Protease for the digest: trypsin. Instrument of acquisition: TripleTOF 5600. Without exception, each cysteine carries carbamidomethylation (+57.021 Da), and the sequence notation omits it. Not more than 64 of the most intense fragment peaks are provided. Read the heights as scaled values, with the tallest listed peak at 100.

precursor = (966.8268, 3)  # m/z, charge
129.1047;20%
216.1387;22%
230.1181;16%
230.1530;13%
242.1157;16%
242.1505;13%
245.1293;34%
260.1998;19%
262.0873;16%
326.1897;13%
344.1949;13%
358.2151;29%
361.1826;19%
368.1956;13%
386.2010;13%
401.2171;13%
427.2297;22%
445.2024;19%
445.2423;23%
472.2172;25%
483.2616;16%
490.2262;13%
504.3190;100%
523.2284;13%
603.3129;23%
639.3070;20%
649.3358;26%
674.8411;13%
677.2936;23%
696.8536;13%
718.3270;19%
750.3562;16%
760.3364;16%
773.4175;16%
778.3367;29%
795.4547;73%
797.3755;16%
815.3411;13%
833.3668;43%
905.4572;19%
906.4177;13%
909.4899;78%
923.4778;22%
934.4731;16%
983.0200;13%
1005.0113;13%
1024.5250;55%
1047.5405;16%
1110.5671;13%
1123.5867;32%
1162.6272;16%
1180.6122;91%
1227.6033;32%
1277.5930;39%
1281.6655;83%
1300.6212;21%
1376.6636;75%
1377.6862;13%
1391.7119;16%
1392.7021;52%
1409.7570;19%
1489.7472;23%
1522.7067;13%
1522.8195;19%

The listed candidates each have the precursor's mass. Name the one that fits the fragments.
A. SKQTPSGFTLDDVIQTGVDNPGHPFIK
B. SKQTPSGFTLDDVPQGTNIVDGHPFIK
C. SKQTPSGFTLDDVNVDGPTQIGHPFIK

Answer: A

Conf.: very strong, 99%
Explained peaks: int PSG 242.1157, int IQ 242.1505, int PF 245.1293, y2 260.1998, b3 344.1949, int PFI 358.2151, b4-18 427.2297, b4 445.2423, y4 504.3190, int PSGFTL 603.3129, b12^2+ 639.3070, y13-17^2+ 696.8536, y7 795.4547, y8 909.4899, b9 934.4731, y18^2+ 983.0200, y9 1024.5250, b10 1047.5405, y10 1123.5867, y11 1180.6122, y23^2+ 1227.6033, b12 1277.5930, y12 1281.6655, b13 1376.6636, y13-18 1391.7119, y13-17 1392.7021, b14 1489.7472, y14 1522.8195